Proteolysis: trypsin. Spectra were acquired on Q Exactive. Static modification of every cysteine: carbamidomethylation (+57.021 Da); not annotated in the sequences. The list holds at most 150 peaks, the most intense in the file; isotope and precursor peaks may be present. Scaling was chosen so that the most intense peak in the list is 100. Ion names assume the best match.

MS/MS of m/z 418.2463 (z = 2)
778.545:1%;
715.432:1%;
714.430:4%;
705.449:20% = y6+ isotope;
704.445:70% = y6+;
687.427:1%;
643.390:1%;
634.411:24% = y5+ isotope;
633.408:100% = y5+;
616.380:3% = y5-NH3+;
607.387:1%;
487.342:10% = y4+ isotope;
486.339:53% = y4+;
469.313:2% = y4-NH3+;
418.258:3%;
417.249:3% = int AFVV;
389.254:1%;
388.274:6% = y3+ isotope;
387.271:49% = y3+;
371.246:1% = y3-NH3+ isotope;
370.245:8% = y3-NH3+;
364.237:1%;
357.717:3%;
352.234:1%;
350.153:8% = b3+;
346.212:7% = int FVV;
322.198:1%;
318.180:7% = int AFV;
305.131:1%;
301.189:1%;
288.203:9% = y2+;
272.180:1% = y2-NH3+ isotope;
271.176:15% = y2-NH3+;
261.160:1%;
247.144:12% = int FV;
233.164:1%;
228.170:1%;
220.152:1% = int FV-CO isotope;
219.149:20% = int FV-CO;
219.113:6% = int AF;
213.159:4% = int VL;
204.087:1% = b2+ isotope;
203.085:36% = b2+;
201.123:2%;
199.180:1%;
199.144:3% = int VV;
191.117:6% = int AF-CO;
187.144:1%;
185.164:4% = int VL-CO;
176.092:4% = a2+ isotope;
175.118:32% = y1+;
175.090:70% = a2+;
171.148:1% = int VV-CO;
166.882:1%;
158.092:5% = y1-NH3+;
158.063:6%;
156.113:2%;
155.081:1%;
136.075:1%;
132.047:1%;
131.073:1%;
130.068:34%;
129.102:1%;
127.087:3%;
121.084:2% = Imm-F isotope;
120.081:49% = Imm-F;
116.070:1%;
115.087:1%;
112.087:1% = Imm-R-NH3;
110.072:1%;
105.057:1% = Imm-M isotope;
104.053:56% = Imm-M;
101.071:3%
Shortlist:
1) MAFVVLR (99%)
PTMs: none
Monoisotopic mass: 834.4786 Da
Precursor error: -0.6 ppm
Share of listed intensity explained: 90%
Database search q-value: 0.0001
Precursor neutral mass: 834.478 Da